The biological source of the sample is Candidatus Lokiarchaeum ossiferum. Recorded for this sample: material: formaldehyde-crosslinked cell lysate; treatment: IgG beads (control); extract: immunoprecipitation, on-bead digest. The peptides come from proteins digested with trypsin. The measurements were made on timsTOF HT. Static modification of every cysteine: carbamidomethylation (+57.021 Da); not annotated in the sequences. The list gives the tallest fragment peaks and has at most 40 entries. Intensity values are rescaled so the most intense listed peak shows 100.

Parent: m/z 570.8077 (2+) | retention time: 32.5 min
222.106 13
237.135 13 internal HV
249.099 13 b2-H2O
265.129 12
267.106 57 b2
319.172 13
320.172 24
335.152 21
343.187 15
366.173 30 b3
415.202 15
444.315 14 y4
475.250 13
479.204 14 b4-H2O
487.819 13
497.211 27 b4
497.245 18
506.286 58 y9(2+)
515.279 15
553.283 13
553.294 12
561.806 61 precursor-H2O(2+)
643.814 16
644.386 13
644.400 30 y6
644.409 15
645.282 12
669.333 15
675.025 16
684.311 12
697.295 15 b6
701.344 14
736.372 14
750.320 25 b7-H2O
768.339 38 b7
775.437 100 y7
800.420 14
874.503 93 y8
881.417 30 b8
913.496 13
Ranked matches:
- EHVMAEALIK: confident
Modifications: none | Chemical formula: C50H85N13O15S | Precursor error: -0.0 ppm | Cleavages seen: 7 of 9 | Protein match: Phosphoribosylamine--glycine ligase (purD, A0ABY6HXU8) | Position in protein: 13-22 | Taxon: Candidatus Lokiarchaeum | Measured neutral mass: 1139.601 Da